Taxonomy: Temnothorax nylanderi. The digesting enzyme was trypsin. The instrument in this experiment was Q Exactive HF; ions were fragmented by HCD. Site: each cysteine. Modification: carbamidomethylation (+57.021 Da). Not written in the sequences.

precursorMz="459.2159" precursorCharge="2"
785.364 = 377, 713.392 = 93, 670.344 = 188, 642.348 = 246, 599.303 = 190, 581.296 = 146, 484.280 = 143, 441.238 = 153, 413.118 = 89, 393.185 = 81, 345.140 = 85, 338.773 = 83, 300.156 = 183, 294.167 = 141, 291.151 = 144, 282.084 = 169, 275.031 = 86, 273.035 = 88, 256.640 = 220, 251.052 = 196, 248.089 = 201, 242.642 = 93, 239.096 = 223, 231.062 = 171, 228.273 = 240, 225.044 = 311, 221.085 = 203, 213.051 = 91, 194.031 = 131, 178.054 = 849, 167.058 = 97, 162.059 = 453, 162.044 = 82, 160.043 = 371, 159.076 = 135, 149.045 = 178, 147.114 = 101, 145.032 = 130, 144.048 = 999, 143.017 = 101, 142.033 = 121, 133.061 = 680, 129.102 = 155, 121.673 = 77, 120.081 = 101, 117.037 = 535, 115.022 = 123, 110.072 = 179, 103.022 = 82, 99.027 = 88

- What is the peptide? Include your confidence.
  RHFASADN, probability 99%

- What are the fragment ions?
  133.061	y1
248.089	y2
294.167	b2
441.238	b3
256.640	b4²⁺
599.303	b5
300.156	b5²⁺
670.344	b6
785.364	b7
393.185	b7²⁺
231.062	y2-NH3
581.296	b5-H2O
291.151	b5-H2O²⁺
642.348	a6
345.140	int(ASAD)
110.072	immonium H
120.081	immonium F